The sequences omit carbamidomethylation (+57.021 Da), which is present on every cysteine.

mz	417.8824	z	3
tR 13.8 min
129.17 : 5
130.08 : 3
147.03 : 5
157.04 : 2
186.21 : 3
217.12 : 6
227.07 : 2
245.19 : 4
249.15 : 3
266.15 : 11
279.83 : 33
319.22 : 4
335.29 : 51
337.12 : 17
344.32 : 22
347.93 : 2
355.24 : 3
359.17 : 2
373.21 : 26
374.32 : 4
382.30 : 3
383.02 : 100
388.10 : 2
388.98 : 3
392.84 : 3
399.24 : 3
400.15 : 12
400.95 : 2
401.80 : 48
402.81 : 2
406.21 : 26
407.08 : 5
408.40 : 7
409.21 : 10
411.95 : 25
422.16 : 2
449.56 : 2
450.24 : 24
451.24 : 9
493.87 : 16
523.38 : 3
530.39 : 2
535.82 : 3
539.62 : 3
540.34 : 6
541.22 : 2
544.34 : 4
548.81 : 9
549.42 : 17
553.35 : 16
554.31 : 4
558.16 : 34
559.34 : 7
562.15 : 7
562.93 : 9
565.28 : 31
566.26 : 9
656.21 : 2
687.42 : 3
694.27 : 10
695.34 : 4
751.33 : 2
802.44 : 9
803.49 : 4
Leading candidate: HQALN[+0.9840]EGKPEK
Assignment confidence: 99%
Modifications: deamidation on N5 | Matched intensity: 61% | Backbone bonds with an ion: 8 of 10 | Species: Eubacterium limosum | Measured neutral mass: 1250.625 Da
Interpreted peaks: y1 (147.03), b2 (266.15), y5²⁺ (279.83), b3-H2O (319.22), y6-H2O²⁺ (335.29), b3 (337.12), y6²⁺ (344.32), y3-H2O (355.24), y3 (373.21), y3+i (374.32), y7²⁺ (401.80), p-H2O³⁺ (411.95), b4 (450.24), b4+i (451.24), y9²⁺ (493.87), y5-H2O (540.34), y5-H2O+i (541.22), y10-H2O²⁺ (548.81), b10²⁺ (553.35), y10²⁺ or y5 (558.16), b5 (565.28), b5+i (566.26), y6 (687.42), b6 (694.27), b6+i (695.34), b7 (751.33), y7 (802.44), y7+i (803.49)

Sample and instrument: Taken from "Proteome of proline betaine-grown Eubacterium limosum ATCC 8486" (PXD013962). Sample: Eubacterium limosum. Proteins were proteolysed with trypsin. MS instrument: Orbitrap Fusion. Fragment m/z values are accurate only to about 0.5.